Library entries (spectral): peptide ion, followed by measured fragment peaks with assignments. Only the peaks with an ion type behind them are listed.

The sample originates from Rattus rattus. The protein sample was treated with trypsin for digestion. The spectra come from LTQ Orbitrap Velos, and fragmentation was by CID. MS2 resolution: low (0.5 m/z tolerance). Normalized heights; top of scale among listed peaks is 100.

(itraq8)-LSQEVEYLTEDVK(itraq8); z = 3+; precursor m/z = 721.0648
    418.41 Th / 15 b1+
    451.41 Th / 100 y1+
    452.41 Th / 15 y1+ isotope
    495.98 Th / 17 b6++ or y6-H2O++
    505.37 Th / 4 b2+
    550.42 Th / 40 y2+
    551.44 Th / 8 y2+ isotope
    577.55 Th / 50 b7++
    633.78 Th / 26 b8++
    665.50 Th / 62 y3+
    666.48 Th / 20 y3+ isotope
    675.64 Th / 33 b9-H2O++
    684.64 Th / 56 b9++
    740.19 Th / 31 b10-H2O++
    762.60 Th / 14 b4+
    776.62 Th / 8 y4-H2O+
    794.57 Th / 38 y4+
    795.56 Th / 11 y4+ isotope
    797.77 Th / 13 b11-H2O++
    806.71 Th / 32 b11++
    847.17 Th / 6 b12-H2O++
    855.94 Th / 12 b12++
    861.64 Th / 18 b5+
    862.62 Th / 6 b5+ isotope
    877.51 Th / 7 y5-H2O+
    895.61 Th / 46 y5+
    896.61 Th / 16 y5+ isotope
    990.62 Th / 69 b6+
    991.64 Th / 31 b6+ isotope
    1008.60 Th / 5 y6+
    1153.64 Th / 42 b7+
    1154.62 Th / 22 b7+ isotope
    1266.69 Th / 29 b8+
    1267.66 Th / 18 b8+ isotope
Estimated confidence: 99%

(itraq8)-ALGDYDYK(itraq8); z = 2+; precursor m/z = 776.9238
    376.38 Th / 59 b1+
    377.42 Th / 5 b1+ isotope
    451.40 Th / 21 y1+
    461.41 Th / 7 a2+
    489.39 Th / 26 b2+
    490.38 Th / 4 b2+ isotope
    546.36 Th / 8 b3+
    614.45 Th / 95 y2+
    615.46 Th / 22 y2+ isotope
    661.47 Th / 62 b4+
    662.48 Th / 13 b4+ isotope
    729.55 Th / 8 y3+
    824.61 Th / 10 b5+
    892.56 Th / 46 y4+
    893.56 Th / 17 y4+ isotope
    939.56 Th / 100 b6+
    940.56 Th / 40 b6+ isotope
    1007.57 Th / 6 y5+
    1064.63 Th / 36 y6+
    1065.61 Th / 16 y6+ isotope
    1102.60 Th / 14 b7+
    1103.60 Th / 9 b7+ isotope
    1177.65 Th / 33 y7+
    1178.64 Th / 19 y7+ isotope
Estimated confidence: 99%

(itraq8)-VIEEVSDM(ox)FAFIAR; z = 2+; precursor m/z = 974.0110
    376.35 Th / 16 a1+
    404.33 Th / 100 b1+
    405.30 Th / 11 b1+ isotope
    517.33 Th / 29 b2+
    577.41 Th / 11 y5+
    646.49 Th / 38 b3+
    724.52 Th / 12 y6+
    775.58 Th / 40 b4+
    776.51 Th / 16 b4+ isotope
    871.47 Th / 41 y7+
    874.59 Th / 45 b5+
    875.67 Th / 14 b5+ isotope
    1073.55 Th / 23 y9+
    1076.67 Th / 80 b7+
    1077.71 Th / 21 b7+ isotope
    1172.69 Th / 16 y10+
    1301.64 Th / 27 y11+
    1302.77 Th / 17 y11+ isotope
    1430.66 Th / 29 y12+
    1431.72 Th / 26 y12+ isotope
    1543.71 Th / 71 y13+
    1544.76 Th / 33 y13+ isotope
Estimated confidence: 99%

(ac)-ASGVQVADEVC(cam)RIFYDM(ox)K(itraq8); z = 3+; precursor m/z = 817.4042
    357.19 Th / 21 b4+
    438.68 Th / 7 y4++
    451.39 Th / 13 y1+
    485.32 Th / 8 b5+
    512.47 Th / 9 y5++
    584.34 Th / 25 b6+
    598.29 Th / 34 y2+
    646.89 Th / 7 y7++
    655.48 Th / 12 b7+
    657.94 Th / 55 b12++
    695.43 Th / 4 y3-H2O+
    713.45 Th / 56 y3+
    727.05 Th / 27 y8++
    776.61 Th / 10 y9++
    788.05 Th / 23 b14++
    840.96 Th / 13 y10++
    869.53 Th / 9 b15++
    876.54 Th / 100 y4+
    877.54 Th / 10 y4+ isotope
    898.51 Th / 25 y11++
    933.97 Th / 57 y12++
    983.61 Th / 33 y13++
    998.51 Th / 44 b10+
    999.57 Th / 7 b10+ isotope
    1023.55 Th / 45 y5+
    1024.55 Th / 6 y5+ isotope
    1039.01 Th / 13 y14-NH3++ or y14-H2O++
    1047.69 Th / 52 y14++
    1314.64 Th / 24 b12+
    1315.70 Th / 5 b12+ isotope
    1427.71 Th / 22 b13+
    1428.77 Th / 7 b13+ isotope
    1574.67 Th / 22 b14+
    1737.74 Th / 8 b15+
Estimated confidence: 99%